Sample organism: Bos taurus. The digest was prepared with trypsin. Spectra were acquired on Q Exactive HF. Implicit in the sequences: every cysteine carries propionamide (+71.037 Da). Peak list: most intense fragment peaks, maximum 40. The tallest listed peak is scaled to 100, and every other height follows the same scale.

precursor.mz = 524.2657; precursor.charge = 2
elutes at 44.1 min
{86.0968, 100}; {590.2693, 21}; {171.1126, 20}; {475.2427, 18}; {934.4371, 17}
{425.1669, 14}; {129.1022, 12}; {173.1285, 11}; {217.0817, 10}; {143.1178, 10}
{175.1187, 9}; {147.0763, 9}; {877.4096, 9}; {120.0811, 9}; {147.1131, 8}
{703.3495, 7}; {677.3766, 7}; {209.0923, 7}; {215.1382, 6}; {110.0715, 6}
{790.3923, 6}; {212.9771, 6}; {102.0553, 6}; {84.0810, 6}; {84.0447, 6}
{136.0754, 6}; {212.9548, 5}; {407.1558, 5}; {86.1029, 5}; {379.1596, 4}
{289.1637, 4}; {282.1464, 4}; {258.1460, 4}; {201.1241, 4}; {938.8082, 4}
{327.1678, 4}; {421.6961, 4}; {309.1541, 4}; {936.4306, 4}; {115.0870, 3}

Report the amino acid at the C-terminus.
R = arginine.

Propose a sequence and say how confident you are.
LGSSLDWNR
Estimated confidence: 0.99

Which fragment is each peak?
Imm-L/I 86.0968, y4 590.2693, b2 171.1126, y3 475.2427, y8 934.4371, internal-SL-CO 173.1285, a2 143.1178, y1 175.1187, y7 877.4096, y5 703.3495, y6 790.3923, y2 289.1637, b3 258.1460, internal-SL 201.1241, b4-H2O 327.1678

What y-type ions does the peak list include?
y1, y2, y3, y4, y5, y6, y7 and y8.